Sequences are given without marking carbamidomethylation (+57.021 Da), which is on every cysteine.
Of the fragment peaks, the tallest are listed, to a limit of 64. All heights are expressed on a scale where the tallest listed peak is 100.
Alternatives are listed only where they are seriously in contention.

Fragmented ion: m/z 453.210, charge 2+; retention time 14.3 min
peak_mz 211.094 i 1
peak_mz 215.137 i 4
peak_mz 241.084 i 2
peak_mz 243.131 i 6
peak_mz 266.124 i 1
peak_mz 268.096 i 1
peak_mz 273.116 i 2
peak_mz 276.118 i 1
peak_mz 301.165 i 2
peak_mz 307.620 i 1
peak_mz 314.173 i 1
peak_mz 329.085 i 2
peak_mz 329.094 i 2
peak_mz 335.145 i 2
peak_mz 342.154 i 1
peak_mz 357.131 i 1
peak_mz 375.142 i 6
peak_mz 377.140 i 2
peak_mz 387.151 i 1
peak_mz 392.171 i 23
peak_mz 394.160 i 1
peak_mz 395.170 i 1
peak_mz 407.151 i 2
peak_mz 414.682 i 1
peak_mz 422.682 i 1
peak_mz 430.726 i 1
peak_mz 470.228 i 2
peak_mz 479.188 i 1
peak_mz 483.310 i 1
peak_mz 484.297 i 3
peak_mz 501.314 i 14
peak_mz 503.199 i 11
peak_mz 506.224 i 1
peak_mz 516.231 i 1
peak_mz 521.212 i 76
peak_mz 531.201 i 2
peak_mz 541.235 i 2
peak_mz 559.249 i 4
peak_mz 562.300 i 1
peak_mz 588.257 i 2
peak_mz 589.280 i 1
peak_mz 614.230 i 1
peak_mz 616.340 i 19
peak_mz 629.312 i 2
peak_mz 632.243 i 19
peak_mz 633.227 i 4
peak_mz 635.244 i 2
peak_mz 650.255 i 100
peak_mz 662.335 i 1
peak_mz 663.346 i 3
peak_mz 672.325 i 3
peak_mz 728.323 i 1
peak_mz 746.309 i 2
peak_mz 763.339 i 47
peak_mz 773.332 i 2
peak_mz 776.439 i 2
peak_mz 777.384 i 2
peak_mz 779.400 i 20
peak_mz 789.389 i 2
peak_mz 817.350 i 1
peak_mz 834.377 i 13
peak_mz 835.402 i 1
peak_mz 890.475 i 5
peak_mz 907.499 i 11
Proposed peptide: AALEEGCR 99%
Chemical formula: C35H60N12O14S
Explained intensity: 69%
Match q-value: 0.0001
Protein match: Putative pyruvate, phosphate dikinase regulatory protein (CC_0001, Q9AC59)
Species: Caulobacter vibrioides
Neutral mass: 904.405 Da
Residues whose order the peaks leave open: C7-R8
Fragment ions: internal-LE-CO = 215.137, internal-LE = 243.131, internal-ALE = 314.173, y2 = 335.145, y3-NH3 = 375.142, y3 = 392.171, y4-H2O = 503.199, y4 = 521.212, y5-H2O = 632.243, y5-NH3 = 633.227, y5 = 650.255, y6-NH3 = 746.309, y6 = 763.339, y7-NH3 = 817.350, y7 = 834.377

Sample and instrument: Sample: Caulobacter vibrioides NA1000. Experimental condition: strain: NA1000; material: whole cells. Digestion: trypsin. The data come from timsTOF Pro.